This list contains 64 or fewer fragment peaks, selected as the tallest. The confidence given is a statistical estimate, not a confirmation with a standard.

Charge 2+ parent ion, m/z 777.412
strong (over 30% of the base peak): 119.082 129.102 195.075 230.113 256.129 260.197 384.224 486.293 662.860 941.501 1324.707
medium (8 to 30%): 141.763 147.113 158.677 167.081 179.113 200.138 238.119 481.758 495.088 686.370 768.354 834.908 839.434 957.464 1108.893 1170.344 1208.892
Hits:
* TQPSAKPSAAEPELK (0.90)
Molecular formula: C67H112N18O24 | Bonds covered: 6 of 14 | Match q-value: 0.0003 | From protein: Small ribosomal subunit protein uS9c (CHLRE_02g106750v5, A0A2K3E2Q3) | Residues: 60-74
Matched peaks: [(230.113, "b2+"), (941.501, "y9+"), (486.293, "y4+"), (129.102, "y1-H2O+"), (1324.707, "y13+"), (384.224, "internal-PSAK"), (256.129, "internal-PSA"), (260.197, "y2+"), (662.860, "y13++"), (147.113, "y1+"), (200.138, "internal-AK"), (686.370, "y6+"), (238.119, "internal-PSA-H2O")]

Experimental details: In terms of species, the sample is from Chlamydomonas reinhardtii. The digesting enzyme was trypsin. The spectra were recorded on Q Exactive.